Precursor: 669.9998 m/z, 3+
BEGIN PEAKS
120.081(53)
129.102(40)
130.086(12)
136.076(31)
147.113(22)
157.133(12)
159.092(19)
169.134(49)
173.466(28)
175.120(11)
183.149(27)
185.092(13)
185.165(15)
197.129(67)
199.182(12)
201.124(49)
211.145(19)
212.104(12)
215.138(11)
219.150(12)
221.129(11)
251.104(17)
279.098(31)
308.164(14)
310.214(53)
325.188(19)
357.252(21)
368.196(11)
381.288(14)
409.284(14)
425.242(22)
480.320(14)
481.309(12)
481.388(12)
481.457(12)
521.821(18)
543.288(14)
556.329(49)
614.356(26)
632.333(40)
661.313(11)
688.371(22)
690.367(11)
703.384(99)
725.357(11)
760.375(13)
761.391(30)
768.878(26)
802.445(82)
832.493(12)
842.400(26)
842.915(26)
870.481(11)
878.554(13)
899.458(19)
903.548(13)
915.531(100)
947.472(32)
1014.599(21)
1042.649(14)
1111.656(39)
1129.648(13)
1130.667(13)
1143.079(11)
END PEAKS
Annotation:
147.113  y1 +K
903.548  y7
688.371  y12(2+)
768.878  y13(2+) +C[+58.0055]
842.400  y14(2+) +F
947.472  y16(2+) +PL
212.104  b2 +NP
325.188  b3 +L
129.102  y1-H2O
130.086  y1-NH3
308.164  b3-NH3
120.081  Imm-F
159.092  Imm-W
Proposed peptides:
1. NPLFC[+58.0055]GAENTSLWELKK - good
Modified residues: carboxymethylation on C5 | Formula: C90H138N22O28S | Theoretical neutral mass: 2006.9772 Da | Mass error: +0.2 ppm | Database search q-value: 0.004 | Source protein: CCAAT/enhancer-binding protein zeta (CEBPZ, Q03701) | Order not fixed by the main ion series: G6-T10, S11-K16

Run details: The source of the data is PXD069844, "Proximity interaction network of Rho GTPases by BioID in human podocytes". Origin (species): Homo sapiens. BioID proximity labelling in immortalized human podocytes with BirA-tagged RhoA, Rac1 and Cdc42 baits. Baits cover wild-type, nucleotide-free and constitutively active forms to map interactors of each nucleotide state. Cleaved with trypsin. MS used: Orbitrap Fusion.